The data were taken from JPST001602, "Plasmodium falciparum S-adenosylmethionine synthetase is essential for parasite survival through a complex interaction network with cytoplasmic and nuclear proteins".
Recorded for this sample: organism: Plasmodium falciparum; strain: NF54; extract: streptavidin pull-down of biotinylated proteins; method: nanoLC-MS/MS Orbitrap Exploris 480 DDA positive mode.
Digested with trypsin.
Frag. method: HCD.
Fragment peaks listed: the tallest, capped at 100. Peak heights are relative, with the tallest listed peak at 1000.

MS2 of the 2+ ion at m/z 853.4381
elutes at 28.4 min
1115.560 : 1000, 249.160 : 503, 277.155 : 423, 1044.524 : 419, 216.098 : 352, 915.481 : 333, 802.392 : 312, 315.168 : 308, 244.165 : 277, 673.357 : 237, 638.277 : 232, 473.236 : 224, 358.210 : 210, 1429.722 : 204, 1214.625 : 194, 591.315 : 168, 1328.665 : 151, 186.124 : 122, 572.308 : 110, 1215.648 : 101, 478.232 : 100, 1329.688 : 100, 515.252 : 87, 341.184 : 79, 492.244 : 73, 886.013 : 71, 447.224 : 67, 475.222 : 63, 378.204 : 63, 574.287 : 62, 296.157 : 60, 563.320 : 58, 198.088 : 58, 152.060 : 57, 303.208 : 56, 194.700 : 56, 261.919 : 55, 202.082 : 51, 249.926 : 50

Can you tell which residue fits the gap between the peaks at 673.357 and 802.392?
The spacing of 129.035 matches glutamate (E), whose residue mass is 129.043.

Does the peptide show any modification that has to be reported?
No modification to report.

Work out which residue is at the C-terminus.
K (lysine).

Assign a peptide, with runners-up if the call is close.
LYTNVAEIETVDNPK
Reliability: confident

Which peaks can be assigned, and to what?
244.17 = y2, 358.21 = y3, 473.24 = y4, 572.31 = y5, 673.36 = y6, 802.39 = y7, 915.48 = y8, 1044.52 = y9, 1115.56 = y10, 1214.63 = y11, 1328.67 = y12, 1429.72 = y13, 277.16 = b2, 378.20 = b3, 492.24 = b4, 591.32 = b5, 341.18 = y3-NH3, 475.22 = b4-NH3, 574.29 = b5-NH3, 249.16 = a2, 563.32 = a5, 198.09 = internal TN-H2O, 216.10 = internal TN, 315.17 = internal TNV, 478.23 = internal YTNV

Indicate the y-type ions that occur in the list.
y2, y3, y4, y5, y6, y7, y8, y9, y10, y11, y12 and y13.

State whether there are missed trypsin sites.
There are none.

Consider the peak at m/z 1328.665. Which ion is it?
m/z 1328.665, ion y12, the last 12 residues (NVAEIETVDNPK), charge 1+.